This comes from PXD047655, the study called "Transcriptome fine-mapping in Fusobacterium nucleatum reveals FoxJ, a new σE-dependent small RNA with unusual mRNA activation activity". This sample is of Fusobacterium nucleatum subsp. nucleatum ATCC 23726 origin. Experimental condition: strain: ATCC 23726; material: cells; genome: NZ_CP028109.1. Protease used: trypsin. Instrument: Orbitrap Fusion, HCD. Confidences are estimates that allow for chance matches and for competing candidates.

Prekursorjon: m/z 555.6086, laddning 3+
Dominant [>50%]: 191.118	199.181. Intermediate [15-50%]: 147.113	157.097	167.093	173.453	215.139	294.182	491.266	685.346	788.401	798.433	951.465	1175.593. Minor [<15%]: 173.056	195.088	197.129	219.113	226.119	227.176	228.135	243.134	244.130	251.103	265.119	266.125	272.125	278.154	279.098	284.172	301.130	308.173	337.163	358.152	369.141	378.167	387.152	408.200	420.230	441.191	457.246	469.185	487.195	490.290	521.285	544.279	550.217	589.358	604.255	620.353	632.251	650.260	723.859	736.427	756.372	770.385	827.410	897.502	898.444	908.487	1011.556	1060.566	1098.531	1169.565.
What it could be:
#1 AFDGVDYVIH[+57.0215]AAAMK, probability 90%
Modified residues: carbamidomethylation on H10
Formula: C75H113N19O22S
Theoretical neutral mass: 1663.8028 Da
Precursor mass error: +0.7 ppm
Intensity explained: 37%
From protein: UDP-N-acetylglucosamine 4,6-dehydratase (pseB, Q8R6G1)
Protein positions: 78-92
Protein's organism: Fusobacterium nucleatum
Fragment ions: {"a2": 191.118, "y1": 147.113, "y6": 685.346, "y7": 798.433, "y5": 491.266, "y10": 1175.593, "DGV internal": 272.125, "y8": 897.502, "H[+57.0215]AAA internal": 408.200, "DGVD internal": 387.152, "y4": 420.230, "b2": 219.113, "y9": 1060.566, "VDY internal": 378.167, "y2": 278.154, "y13++": 723.859, "H[+57.0215]AA internal": 337.163}